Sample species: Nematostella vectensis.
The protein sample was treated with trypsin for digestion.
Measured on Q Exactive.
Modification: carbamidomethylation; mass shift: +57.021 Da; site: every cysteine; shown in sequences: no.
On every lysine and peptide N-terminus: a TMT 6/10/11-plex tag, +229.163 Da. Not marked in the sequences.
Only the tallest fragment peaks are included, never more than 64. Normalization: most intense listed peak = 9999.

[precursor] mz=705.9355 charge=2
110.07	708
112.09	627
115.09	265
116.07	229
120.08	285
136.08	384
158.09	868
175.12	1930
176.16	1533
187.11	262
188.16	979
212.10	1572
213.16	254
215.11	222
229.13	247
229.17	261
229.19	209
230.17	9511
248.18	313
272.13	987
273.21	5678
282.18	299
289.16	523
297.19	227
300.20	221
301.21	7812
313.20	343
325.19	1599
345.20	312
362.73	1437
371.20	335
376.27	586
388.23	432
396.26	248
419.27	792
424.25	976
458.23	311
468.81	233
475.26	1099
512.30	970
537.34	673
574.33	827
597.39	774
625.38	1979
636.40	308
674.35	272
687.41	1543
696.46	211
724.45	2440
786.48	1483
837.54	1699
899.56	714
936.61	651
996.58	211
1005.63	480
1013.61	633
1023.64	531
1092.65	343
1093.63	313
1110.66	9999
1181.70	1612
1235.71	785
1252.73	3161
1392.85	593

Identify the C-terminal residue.
Arginine [R].

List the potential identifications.
APNIVLVSVGGR
Conf.: 0.99

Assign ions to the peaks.
y1 175.12, y3 289.16, y4 388.23, y5 475.26, y6 574.33, y7 687.41, y8 786.48, y9 899.56, y10 1013.61, y11 1110.66, b1 301.21, b3 512.30, b4 625.38, b5 724.45, b6 837.54, b7 936.61, b8 1023.64, y1-NH3 158.09, y2-NH3 215.11, y3-NH3 272.13, y4-NH3 371.20, y5-NH3 458.23, y10-NH3 996.58, y11-H2O 1092.65, y11-NH3 1093.63, b8-H2O 1005.63, a1 273.21, a4 597.39, a5 696.46, int. VS 187.11, int. PN 212.10, int. IV 213.16, int. PNI 325.19, int. PNIV 424.25, int. PNIVL 537.34, int. PNIVLV 636.40, immonium R-NH3 112.09, whole tag 230.17

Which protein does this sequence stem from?
TLDc domain-containing protein (NEMVEDRAFT_v1g248843, A8DUV5), residues 219 to 230 (shared; other genes: 2).

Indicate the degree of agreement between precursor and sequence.
Calc. m/z 705.9351, error +0.5 ppm.

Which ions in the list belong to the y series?
y1, y3, y4, y5, y6, y7, y8, y9, y10 and y11.

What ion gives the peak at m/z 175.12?
The peak at m/z 175.12 belongs to y1, i.e. the last residue (R), charge 1+.